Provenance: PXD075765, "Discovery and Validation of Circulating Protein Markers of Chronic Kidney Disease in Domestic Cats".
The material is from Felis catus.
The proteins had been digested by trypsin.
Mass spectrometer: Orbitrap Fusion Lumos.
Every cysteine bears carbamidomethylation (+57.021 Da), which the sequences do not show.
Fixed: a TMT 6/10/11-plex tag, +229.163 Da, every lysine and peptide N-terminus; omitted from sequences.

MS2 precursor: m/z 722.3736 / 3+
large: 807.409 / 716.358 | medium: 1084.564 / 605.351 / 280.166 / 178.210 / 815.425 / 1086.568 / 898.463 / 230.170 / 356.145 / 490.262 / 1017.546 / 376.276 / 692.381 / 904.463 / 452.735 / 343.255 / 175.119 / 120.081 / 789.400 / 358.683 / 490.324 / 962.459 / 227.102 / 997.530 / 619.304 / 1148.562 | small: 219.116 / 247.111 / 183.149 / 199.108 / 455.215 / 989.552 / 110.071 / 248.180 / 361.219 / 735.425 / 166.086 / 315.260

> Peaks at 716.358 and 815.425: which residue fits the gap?
Between the peaks lies a gap of 99.067, matching valine (V), for which the residue mass is 99.068.

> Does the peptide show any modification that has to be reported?
Yes, it has oxidation on M10.

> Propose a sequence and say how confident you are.
1. LFDSDPISVM[+15.9949]VPEEVSR (99%)

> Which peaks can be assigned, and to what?
120.081 [immonium F]; 175.119 [y1]; 199.108 [int PE-CO]; 219.116 [int VM[+15.9949]-CO]; 227.102 [int PE]; 230.170 [tag ion]; 247.111 [int VM[+15.9949]]; 315.260 [a1]; 343.255 [b1]; 356.145 [int PEE]; 358.683 [y6++]; 361.219 [y3]; 455.215 [int VPEE]; 490.262 [y4]; 490.324 [b2]; 605.351 [b3]; 619.304 [y5]; 692.381 [b4]; 716.358 [y6]; 789.400 [b5-H2O]; 807.409 [b5]; 815.425 [y7]; 898.463 [y8-CH4SO]; 904.463 [b6]; 962.459 [y8]; 989.552 [a7]; 997.530 [y9-CH4SO]; 1017.546 [b7]; 1084.564 [y10-CH4SO]; 1086.568 [b8-H2O]; 1148.562 [y10]

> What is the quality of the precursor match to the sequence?
Theoretical m/z = 722.3714, thus error = +3.0 ppm.

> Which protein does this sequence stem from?
Clusterin (CLU, A0ABI7ZKA1), residues 418 to 434.

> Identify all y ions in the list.
y1, y3, y4, y5, y6, y7, y8 and y10.

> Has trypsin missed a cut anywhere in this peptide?
Zero.